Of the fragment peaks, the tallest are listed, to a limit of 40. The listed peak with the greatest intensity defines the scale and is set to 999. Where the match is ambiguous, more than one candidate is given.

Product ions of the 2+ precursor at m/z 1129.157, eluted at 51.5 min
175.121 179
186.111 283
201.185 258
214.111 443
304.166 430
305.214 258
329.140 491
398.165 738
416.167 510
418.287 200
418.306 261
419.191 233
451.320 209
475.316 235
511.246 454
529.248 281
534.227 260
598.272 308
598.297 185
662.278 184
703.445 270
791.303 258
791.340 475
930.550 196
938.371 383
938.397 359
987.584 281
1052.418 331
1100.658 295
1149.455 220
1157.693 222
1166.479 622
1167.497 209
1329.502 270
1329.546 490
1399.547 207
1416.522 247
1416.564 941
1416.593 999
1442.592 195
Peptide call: [iTRAQ8plex]-LGVEVQGLPFFDTVK[iTRAQ8plex]
Reliability: 0.90
Chemical formula: C92[13C]14H169N23[15N]2O28
Calculated mass: 2256.2979 Da
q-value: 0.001
From protein: Glycine cleavage system P protein (Ahy_A06g030702, A0A445CXA1)
Residues: 200-214
Organism: Arachis hypogaea
Peak labels: [(305.214, "tag ion"), (451.320, "y(1)"), (475.316, "b(2)"), (930.550, "b(6)"), (987.584, "b(7)"), (1100.658, "b(8)")]

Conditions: Source organism: Arachis hypogaea. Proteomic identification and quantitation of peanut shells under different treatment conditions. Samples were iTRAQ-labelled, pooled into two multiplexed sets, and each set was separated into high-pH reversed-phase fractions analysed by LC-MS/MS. The sample was digested using trypsin. These spectra were measured on TripleTOF 5600.